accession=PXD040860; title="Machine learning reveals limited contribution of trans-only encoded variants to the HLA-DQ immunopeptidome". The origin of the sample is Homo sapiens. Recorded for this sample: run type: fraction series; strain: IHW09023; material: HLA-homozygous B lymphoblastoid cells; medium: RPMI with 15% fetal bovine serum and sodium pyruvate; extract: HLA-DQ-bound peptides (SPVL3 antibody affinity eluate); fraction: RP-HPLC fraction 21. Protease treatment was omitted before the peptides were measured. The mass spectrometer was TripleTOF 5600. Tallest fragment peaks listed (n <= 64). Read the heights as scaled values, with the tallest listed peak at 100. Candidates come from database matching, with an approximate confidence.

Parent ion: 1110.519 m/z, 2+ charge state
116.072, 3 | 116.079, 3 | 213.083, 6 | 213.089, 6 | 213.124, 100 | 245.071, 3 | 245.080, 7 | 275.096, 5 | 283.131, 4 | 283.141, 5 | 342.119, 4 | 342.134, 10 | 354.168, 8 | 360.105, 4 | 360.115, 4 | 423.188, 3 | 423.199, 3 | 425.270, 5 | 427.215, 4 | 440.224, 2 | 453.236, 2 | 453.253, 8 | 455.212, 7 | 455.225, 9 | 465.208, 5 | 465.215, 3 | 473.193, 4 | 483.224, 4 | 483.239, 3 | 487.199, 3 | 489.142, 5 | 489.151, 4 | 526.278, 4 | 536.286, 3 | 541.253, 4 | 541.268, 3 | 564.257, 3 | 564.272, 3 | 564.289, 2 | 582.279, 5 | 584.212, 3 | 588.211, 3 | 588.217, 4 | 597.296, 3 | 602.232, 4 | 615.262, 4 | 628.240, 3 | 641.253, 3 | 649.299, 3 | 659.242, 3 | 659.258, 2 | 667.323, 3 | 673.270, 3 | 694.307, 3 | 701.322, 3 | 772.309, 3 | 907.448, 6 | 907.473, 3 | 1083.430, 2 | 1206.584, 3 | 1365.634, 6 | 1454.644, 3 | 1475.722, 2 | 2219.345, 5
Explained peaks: y_1 at 116.07, y_2 at 213.12, y_6 at 667.32, b_4 at 473.19, b_5 at 602.23, b_14 at 1454.64, b_5-H2O at 584.21, b_10-H2O at 1083.43, internal PNA at 283.14, internal PDE at 342.13, internal DED at 360.11, internal DEDE at 489.15
Potential peptides: {"IDEDEVAAEEPNAAVPDEIPP": "fairly high"}
Molecular formula: C95H146N22O39; Theoretical neutral mass: 2219.0118 Da; Explained intensity: 41%; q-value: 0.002; Protein match: Heat shock protein HSP 90-beta (HSP90AB1, P08238); Organism: Homo sapiens; Order not shown by the fragments: I1-D4, V6-A14, P16-I19